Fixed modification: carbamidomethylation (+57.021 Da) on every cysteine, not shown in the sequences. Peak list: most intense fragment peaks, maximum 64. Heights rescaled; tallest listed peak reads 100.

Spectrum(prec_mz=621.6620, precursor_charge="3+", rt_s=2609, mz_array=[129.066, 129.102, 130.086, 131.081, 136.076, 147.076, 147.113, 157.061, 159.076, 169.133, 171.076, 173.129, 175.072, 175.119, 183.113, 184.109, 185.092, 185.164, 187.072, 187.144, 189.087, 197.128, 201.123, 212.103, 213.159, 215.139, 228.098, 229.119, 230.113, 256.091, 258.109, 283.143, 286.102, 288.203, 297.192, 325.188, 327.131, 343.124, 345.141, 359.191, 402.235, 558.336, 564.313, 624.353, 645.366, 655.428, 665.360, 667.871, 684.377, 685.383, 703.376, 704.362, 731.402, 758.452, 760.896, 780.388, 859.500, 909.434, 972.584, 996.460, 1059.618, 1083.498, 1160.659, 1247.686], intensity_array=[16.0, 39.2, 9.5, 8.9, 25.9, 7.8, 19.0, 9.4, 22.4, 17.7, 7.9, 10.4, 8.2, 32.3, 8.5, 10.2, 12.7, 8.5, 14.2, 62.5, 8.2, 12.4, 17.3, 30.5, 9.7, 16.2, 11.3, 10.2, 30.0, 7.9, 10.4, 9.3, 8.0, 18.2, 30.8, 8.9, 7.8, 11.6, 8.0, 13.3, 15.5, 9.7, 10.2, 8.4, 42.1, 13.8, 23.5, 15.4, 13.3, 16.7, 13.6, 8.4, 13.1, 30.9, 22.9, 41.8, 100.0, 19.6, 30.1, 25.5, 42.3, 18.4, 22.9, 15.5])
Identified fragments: 147.113 -> y1+ +K; 402.235 -> y4+ +PTG; 558.336 -> y5+ +R; 645.366 -> y6+ +S; 758.452 -> y7+ +L; 859.500 -> y8+ +T; 972.584 -> y9+ +I; 1059.618 -> y10+ +S; 1160.659 -> y11+ +T; 1247.686 -> y12+ +S; 624.353 -> y12++; 667.871 -> y13++ +S; 760.896 -> y15++ +DA; 129.066 -> b2+ +GA; 230.113 -> b3+ +T; 129.102 -> y1-H2O+; 130.086 -> y1-NH3+; 212.103 -> b3-H2O+; 325.188 -> b4-H2O+; 147.076 -> internal SS-CO; 157.061 -> internal SS-H2O; 171.076 -> internal ST-H2O; 173.129 -> internal SI-CO; 175.072 -> internal SS; 183.113 -> internal SI-H2O; 187.072 -> internal DA; 187.144 -> internal TI-CO; 189.087 -> internal ST; 197.128 -> internal TI-H2O; 201.123 -> internal SI; 215.139 -> internal TI; 229.119 -> internal ID
Proposed peptide: GATIDASSTSITLSRPTGK [fairly high, 90%]
Formula: C77H135N23O30 | Calculated monoisotopic mass: 1861.9745 Da | Error: -5.5 ppm | Bonds covered: 14 of 18 | Protein's organism: Dreissena polymorpha | Residues the ladder does not order: G1-A2, D5-A6, P16-G18
Likely interfering peptide: ASSSEDTFELR (2+, m/z 621.29): 159.076 -> b2+; 175.119 -> y1+; 288.203 -> y2+; 564.313 -> y4+; 665.360 -> y5+; 780.388 -> y6+; 909.434 -> y7+; 996.460 -> y8+; 1083.498 -> y9+

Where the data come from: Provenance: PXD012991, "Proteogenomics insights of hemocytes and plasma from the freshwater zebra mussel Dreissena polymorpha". The sample is from Dreissena polymorpha. Protein digestion was performed with trypsin. Instrument for these spectra: Q Exactive.